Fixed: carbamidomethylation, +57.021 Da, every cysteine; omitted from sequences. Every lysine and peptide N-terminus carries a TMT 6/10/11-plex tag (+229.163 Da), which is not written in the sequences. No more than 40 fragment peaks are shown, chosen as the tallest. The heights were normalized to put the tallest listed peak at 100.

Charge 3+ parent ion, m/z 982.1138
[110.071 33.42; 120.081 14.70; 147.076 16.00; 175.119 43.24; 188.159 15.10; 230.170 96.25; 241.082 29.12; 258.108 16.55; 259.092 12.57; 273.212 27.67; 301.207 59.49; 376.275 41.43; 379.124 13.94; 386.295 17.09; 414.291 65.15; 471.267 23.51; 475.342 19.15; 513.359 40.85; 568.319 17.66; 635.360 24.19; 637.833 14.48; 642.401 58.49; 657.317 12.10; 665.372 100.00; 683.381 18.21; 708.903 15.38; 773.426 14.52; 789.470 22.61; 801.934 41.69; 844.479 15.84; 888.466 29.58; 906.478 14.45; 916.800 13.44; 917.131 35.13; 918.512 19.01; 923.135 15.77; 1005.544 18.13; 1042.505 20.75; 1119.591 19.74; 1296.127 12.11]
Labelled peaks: 175.119 is y1 | 301.207 is b1 | 414.291 is b2 | 513.359 is b3 | 642.401 is b4 | 789.470 is b5 | 918.512 is b6 | 1005.544 is b7 | 1119.591 is b8 | 471.267 is y4-H3PO4 | 568.319 is y5-H3PO4 | 665.372 is y6-H3PO4 | 906.478 is y9-H3PO4 | 1042.505 is b17-H3PO4++ | 273.212 is a1 | 386.295 is a2 | 241.082 is int(EE-H2O) | 259.092 is int(EE) | 120.081 is imm F | 230.170 is tag ion
Proposed peptide: ALVEFESNPEET[+79.9663]REPGSPPS[+79.9663]VQR, medium; alternatively ALVEFESNPEETREPGS[+79.9663]PPS[+79.9663]VQR, very low
The peaks do not settle the modification site.
Protein match: Coiled-coil domain-containing protein 86 (CCDC86, Q9H6F5) | Residues: 31-53 | Protein's organism: Homo sapiens

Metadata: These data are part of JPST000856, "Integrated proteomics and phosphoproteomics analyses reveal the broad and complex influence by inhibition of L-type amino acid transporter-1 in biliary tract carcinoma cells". The biological material was derived from Homo sapiens. The sample: strain: KKU-213; material: biliary tract cancer cells; extract: IMAC phosphopeptide enrichment. Digestion enzyme: trypsin. The data come from Q Exactive.